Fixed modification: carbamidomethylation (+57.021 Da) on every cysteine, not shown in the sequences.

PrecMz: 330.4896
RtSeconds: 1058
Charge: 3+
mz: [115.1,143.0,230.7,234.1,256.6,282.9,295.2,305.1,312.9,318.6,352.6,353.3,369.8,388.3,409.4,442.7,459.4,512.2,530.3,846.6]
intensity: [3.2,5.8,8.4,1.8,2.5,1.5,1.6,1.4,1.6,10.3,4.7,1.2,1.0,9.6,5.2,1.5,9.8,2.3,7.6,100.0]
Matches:
1) DGNKDPESK (99%)
Modifications: none; Precursor mass error: +0.8 ppm; Intensity explained: 18%; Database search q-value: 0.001; Protein match: Uncharacterized protein (NPIL_72651, A0A8X6JY26); Taxon: Nephila pilipes; Observed mass: 988.447 Da
Labelled peaks:
| m/z | ion |
|---|---|
| 234.1 | y2+ +SK |
| 230.7 | y4++ +PE |
| 352.6 | y6++ +KD |
| 409.4 | y7++ +N |
| 530.3 | b5+ |
| 512.2 | b5-H2O+ |
| 256.6 | b5-H2O++ |

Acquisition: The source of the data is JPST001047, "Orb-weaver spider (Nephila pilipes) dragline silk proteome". The sample comes from Nephila pilipes. Sample conditions: material: dragline silk. Peptides were generated by digestion with trypsin. These spectra were measured on LTQ Orbitrap. The fragment scans are low resolution (about ±0.5 m/z).